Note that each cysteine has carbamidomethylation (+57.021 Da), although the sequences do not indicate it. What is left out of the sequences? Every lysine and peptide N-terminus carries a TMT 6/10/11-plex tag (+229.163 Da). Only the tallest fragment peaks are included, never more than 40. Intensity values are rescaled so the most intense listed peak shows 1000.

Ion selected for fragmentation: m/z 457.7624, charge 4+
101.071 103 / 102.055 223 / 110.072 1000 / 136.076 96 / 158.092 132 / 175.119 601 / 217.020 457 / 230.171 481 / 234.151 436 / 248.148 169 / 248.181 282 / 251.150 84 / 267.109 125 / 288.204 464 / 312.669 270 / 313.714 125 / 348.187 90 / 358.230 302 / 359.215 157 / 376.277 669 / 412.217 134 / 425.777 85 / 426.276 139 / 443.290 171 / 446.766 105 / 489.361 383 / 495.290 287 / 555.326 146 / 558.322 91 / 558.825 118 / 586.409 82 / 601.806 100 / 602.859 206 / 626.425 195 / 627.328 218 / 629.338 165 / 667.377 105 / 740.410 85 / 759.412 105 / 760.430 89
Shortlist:
- QHEAQLHEHIK: 0.99
Bonds covered: 9 of 10 | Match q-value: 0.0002 | Source protein: Histone deacetylase 4 (Hdac4, Q99P99) | Position in protein: 102-112 | Precursor neutral mass: 1827.020 Da | Residues whose order the peaks leave open: H7-E8
Assigned peaks:
m/z 101.071: imm(Q)
m/z 102.055: imm(E)
m/z 110.072: imm(H)
m/z 230.171: intact tag
m/z 248.148: b2^2
m/z 251.150: internal LH
m/z 267.109: internal HE
m/z 312.669: b3^2
m/z 313.714: y3^2
m/z 348.187: b4^2
m/z 358.230: b1
m/z 376.277: y1
m/z 412.217: b5^2
m/z 446.766: y5^2
m/z 489.361: y2
m/z 495.290: b2
m/z 558.825: y7-NH3^2
m/z 601.806: b8^2
m/z 602.859: y8^2
m/z 626.425: y3
m/z 667.377: y9^2

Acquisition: Sample source (organism): Rattus norvegicus. Recorded for this sample: material: adenohypophysis; multiplexed conditions: negative control and GnRH (gonadorelin) treated. Digestion enzyme: trypsin. For these measurements the instrument was Q Exactive HF and fragmentation was done by HCD.